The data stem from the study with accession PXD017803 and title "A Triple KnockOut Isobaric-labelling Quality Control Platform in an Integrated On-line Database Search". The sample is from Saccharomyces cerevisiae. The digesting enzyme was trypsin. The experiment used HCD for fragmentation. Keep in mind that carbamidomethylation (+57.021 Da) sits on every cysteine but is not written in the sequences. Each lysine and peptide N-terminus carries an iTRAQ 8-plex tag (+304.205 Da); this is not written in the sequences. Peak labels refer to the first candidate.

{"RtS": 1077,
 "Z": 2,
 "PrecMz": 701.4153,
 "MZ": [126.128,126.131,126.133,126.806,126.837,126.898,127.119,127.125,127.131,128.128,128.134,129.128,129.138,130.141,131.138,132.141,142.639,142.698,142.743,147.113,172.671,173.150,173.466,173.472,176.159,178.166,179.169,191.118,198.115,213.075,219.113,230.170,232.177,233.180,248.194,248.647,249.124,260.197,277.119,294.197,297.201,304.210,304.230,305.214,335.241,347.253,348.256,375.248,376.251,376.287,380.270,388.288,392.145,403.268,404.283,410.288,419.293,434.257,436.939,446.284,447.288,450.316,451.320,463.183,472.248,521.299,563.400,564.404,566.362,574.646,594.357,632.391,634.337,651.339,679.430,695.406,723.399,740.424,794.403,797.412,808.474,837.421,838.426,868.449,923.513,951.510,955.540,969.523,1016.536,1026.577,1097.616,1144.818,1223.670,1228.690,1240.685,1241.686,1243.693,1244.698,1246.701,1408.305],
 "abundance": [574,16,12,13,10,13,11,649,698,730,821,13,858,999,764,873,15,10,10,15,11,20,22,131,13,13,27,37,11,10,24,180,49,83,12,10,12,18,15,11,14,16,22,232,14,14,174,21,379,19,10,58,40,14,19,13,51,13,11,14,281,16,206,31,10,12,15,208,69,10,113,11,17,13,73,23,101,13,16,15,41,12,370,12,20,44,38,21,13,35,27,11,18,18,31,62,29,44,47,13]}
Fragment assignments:
- 451.32: y1+
- 564.40: y2+
- 679.43: y3+
- 808.47: y4+
- 955.54: y5+
- 1026.58: y6+
- 376.25: b1+
- 447.29: b2+
- 594.36: b3+
- 723.40: b4+
- 838.43: b5+
- 951.51: b6+
- 348.26: a1+
- 419.29: a2+
- 566.36: a3+
- 695.41: a4+
- 923.51: a6+
- 305.21: intact tag
Best candidate: AAFEDLK
ID confidence: 0.99
Molecular formula: C50[13C]14H104N14[15N]2O18
Calculated mass: 1400.8125 Da
Error: +2.5 ppm
Share of listed intensity explained: 22%
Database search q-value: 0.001
From protein: Fatty acid synthase subunit beta (FAS1, P07149)
Position in protein: 1787-1793